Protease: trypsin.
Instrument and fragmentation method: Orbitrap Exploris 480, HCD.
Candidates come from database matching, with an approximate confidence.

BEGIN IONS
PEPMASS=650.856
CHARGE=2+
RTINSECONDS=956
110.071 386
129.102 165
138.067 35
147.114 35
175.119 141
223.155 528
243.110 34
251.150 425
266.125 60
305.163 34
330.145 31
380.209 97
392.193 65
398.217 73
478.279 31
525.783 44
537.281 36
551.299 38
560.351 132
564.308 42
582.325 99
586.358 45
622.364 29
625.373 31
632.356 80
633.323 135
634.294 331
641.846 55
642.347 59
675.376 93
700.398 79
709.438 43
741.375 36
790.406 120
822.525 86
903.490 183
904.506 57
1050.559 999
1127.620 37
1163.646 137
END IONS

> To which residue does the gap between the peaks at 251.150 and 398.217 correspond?
The separation is 147.067, consistent with phenylalanine (F) at residue mass 147.068.

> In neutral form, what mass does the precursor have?
The m/z less the proton mass (1.00728), all multiplied by 2, is 1299.697 Da.

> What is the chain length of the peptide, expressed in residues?
It contains 11 residues.

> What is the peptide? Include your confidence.
1) HIFLDDKSAVR: 99%

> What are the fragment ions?
y9 at 1050.559; a2 at 223.155; b2 at 251.150; immonium H at 110.071; y8 at 903.490; y1 at 175.119; y10 at 1163.646; y5 at 560.351; y7 at 790.406; y10^2 at 582.325; b3-H2O at 380.209; y6 at 675.376; b3 at 398.217; prec-NH3^2 at 642.347; prec-H2O^2 at 641.846; y9^2 at 525.783

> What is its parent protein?
Sulfatase-modifying factor enzyme-like domain-containing protein (Amuc_1788, B2UMQ0), residues 138 to 148.